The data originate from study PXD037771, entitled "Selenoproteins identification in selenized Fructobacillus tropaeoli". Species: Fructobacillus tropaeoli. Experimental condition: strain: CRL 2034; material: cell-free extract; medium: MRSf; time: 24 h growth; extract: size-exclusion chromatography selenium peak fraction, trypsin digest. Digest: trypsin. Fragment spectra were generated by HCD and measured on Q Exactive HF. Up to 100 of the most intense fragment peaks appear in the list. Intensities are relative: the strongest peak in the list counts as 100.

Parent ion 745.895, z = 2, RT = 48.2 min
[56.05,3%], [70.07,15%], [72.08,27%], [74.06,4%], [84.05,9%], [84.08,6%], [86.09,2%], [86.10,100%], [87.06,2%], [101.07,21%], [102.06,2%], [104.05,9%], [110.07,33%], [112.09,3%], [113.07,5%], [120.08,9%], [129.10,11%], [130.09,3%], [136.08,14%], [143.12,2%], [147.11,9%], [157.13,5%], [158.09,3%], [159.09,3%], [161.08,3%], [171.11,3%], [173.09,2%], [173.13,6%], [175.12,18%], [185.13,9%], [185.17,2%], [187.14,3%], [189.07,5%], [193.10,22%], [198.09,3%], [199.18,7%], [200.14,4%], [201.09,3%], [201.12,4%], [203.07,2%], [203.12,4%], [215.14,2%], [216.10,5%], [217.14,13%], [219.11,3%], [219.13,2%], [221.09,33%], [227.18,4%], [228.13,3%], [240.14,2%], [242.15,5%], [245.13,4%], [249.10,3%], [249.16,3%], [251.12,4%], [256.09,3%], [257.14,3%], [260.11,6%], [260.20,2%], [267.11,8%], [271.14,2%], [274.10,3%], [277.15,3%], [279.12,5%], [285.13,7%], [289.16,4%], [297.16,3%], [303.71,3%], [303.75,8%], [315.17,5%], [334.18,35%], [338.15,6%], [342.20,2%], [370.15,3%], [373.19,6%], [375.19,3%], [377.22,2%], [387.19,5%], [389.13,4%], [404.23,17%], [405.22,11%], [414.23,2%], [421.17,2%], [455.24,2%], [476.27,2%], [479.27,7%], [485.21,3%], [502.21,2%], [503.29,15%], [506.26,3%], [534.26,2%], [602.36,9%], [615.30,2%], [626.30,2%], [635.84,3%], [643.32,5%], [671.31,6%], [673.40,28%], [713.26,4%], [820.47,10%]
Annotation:
| m/z | ion |
|---|---|
| 175.12 | y1 |
| 404.23 | y4 |
| 503.29 | y5 |
| 602.36 | y6 |
| 673.40 | y7 |
| 820.47 | y8 |
| 479.27 | y9^2 |
| 635.84 | y12^2 |
| 221.09 | b2 |
| 334.18 | b3 |
| 405.22 | b4 |
| 534.26 | b5 |
| 671.31 | b6 |
| 158.09 | y1-NH3 |
| 387.19 | y4-NH3 |
| 193.10 | a2 |
| 377.22 | a4 |
| 643.32 | a6 |
| 143.12 | int AV-CO |
| 157.13 | int LA-CO |
| 171.11 | int AV |
| 173.09 | int TA |
| 185.13 | int LA |
| 201.09 | int AE |
| 219.11 | int FA |
| 249.10 | int EH-H2O |
| 249.16 | int YL-CO |
| 257.14 | int HF-CO |
| 267.11 | int EH |
| 277.15 | int YL |
| 285.13 | int HF |
| 338.15 | int AEH |
| 455.24 | int HFAV |
| 485.21 | int AEHF |
| 72.08 | V immonium |
| 74.06 | T immonium |
| 84.05 | E-H2O immonium |
| 86.10 | L/I immonium |
| 102.06 | E immonium |
| 110.07 | H immonium |
| 112.09 | R-NH3 immonium |
| 120.08 | F immonium |
| 136.08 | Y immonium |
Possible sequences:
  GYLAEHFAVVGTAR (near certain, 99%)
Molecular formula: C68H103N19O19; Calculated monoisotopic mass: 1489.7678 Da; Backbone bonds with an ion: 10 of 13; Observed mass: 1489.775 Da; Order not fixed by the main ion series: G1-Y2, G11-A13